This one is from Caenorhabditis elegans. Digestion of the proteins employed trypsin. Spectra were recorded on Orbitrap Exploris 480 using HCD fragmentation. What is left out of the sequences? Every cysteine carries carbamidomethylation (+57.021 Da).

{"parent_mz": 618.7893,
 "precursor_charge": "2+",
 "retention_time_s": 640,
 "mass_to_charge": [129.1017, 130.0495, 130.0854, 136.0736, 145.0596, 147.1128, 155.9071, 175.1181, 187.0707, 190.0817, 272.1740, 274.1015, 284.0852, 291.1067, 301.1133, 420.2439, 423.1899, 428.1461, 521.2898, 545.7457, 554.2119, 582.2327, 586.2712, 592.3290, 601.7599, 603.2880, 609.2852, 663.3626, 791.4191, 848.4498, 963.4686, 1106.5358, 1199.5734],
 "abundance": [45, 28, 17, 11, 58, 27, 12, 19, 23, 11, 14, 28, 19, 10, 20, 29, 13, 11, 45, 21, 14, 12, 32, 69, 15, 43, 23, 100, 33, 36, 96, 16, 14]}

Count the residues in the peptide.
13 residues in total.

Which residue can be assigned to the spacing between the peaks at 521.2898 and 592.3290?
The residue mass of alanine (A) is 71.0371, which matches the gap of 71.0392.

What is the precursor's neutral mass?
M = (m/z − 1.00728) × 2 = 1235.564 Da.

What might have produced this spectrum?
SGEDGQAATSSVK - secure, 99%

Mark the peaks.
y1 +K = 147.1128, y4 +SSV = 420.2439, y5 +T = 521.2898, y6 +A = 592.3290, y7 +A = 663.3626, y8 +Q = 791.4191, y9 +G = 848.4498, y10 +D = 963.4686, b2 +SG = 145.0596, b3 +E = 274.1015, y1-H2O = 129.1017, y1-NH3 = 130.0854, int GE = 187.0707, int DGQ = 301.1133

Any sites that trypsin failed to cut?
No site was missed.